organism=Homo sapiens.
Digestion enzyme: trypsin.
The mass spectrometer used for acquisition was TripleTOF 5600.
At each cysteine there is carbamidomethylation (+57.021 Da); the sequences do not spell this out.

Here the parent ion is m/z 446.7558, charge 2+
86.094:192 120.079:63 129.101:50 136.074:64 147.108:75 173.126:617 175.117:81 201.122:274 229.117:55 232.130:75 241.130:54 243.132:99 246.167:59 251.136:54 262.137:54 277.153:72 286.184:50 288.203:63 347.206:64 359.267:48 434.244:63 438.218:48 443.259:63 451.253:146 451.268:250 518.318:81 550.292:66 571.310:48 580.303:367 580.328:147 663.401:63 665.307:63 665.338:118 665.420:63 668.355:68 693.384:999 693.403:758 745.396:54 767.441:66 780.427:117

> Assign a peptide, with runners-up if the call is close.
KAFSRQR
Match confidence: strong, 90%
Other possibilities: -

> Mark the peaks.
175.117 is y1; 693.384 is y5; 347.206 is b3; 434.244 is b4; 120.079 is imm F

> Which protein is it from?
Testis-specific Y-encoded protein 1 (TSPY1, Q01534), residues 128 to 134 (not unique: other genes encoding it, 5).

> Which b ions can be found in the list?
b3 and b4.

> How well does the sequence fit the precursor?
Compared with the calculated m/z (446.7592), the error amounts to -7.7 ppm.

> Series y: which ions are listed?
y1 and y5.